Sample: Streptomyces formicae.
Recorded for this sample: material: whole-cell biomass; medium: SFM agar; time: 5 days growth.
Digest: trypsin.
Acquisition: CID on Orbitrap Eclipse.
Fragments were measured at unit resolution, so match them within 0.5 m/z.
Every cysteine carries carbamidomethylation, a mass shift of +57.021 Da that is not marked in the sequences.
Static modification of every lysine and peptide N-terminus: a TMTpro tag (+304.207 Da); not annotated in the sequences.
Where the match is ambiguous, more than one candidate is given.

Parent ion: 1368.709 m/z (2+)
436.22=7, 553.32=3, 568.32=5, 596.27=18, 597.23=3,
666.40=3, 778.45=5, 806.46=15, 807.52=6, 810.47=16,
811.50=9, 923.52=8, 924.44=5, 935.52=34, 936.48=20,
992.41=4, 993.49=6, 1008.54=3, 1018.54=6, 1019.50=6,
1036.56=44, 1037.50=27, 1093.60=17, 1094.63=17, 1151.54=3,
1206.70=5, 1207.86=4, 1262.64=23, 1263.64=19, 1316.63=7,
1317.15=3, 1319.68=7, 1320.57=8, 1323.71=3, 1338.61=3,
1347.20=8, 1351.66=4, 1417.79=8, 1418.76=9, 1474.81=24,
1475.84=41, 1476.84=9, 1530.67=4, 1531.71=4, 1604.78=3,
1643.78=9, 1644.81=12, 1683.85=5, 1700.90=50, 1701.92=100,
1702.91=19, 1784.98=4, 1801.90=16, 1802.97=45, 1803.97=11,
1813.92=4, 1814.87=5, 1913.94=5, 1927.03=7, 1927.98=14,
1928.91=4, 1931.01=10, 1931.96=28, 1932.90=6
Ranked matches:
1) MCPIETPEGPNIGLIGSLASYGR (confident)
Chemical formula: C113[13C]7H195N29[15N]2O37S2
Explained intensity: 52%
Cleavages seen: 13 of 22
From protein: DNA-directed RNA polymerase subunit beta (rpoB, A0A291QE99)
Protein positions: 469-491
Order not fixed by the main ion series: P3-I4, P7-E8, P10-N11, G13-L14, G16-S17, A19-R23
Marked peaks: b1 436.22, y5 553.32, a2 568.32, b2 596.27, b2 isotope 597.23, y6 666.40, a4 778.45, b4 806.46, b4 isotope 807.52, y8 810.47, y8 isotope 811.50, y9 923.52, y9 isotope 924.44, b5 935.52, b5 isotope 936.48, a6 1008.54, b6-H2O 1018.54, y10 or b6 1036.56, y11 1093.60, y12 1206.70, y12 isotope 1207.86, b8 1262.64, b8 isotope 1263.64, b9 1319.68, y14 1417.79, y15 1474.81, b11 1530.67, b11 isotope 1531.71, b12 1643.78, y17 1700.90, y18-NH3 1784.98, y18 1801.90, b14 1813.92, b14 isotope 1814.87, y19-NH3 1913.94, b15 1927.03, y19 1931.01